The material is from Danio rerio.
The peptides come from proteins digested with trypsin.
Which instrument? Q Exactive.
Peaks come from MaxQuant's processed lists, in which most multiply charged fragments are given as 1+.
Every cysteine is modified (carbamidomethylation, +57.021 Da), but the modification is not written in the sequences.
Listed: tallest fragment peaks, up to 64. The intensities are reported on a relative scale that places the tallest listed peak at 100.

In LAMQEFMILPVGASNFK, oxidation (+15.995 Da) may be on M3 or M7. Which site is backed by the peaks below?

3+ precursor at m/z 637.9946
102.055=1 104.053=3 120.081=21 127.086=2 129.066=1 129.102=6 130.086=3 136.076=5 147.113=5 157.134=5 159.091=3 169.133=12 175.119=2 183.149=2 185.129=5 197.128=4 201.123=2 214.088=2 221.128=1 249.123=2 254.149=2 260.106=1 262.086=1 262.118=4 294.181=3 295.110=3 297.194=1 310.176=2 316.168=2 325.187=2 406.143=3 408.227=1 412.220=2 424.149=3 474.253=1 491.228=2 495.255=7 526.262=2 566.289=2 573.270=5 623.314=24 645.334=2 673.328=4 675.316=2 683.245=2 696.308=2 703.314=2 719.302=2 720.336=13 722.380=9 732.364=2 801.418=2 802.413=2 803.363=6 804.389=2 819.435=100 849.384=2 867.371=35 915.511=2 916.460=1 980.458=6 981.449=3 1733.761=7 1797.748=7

Localized to M7: LAMQEFM[Oxidation]ILPVGASNFK. The site that agrees with b3 at 316.168, b5 at 573.270 and b6 at 720.336 is M7 and not M3.

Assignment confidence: 0.99
Identified fragments: 102.055 is immonium E, 104.053 is immonium M, 120.081 is immonium F, 129.066 is int(GA), 129.102 is y1-H2O, 130.086 is y1-NH3, 147.113 is y1, 157.134 is a2, 169.133 is int(PV-CO), 185.129 is b2, 197.128 is int(PV), 254.149 is int(PVG), 260.106 is int(MQ), 262.118 is int(NF), 294.181 is y2, 295.110 is int(FM[Oxidation]), 316.168 is b3, 325.187 is int(PVGA), 408.227 is y3, 412.220 is int(PVGAS), 495.255 is y4, 526.262 is int(PVGASN), 566.289 is y5, 573.270 is b5, 623.314 is y6, 703.314 is b6-NH3, 720.336 is b6, 722.380 is y7, 801.418 is y8-H2O, 802.413 is y8-NH3, 819.435 is y8, 867.371 is b7, 916.460 is b8-CH4SO, 980.458 is b8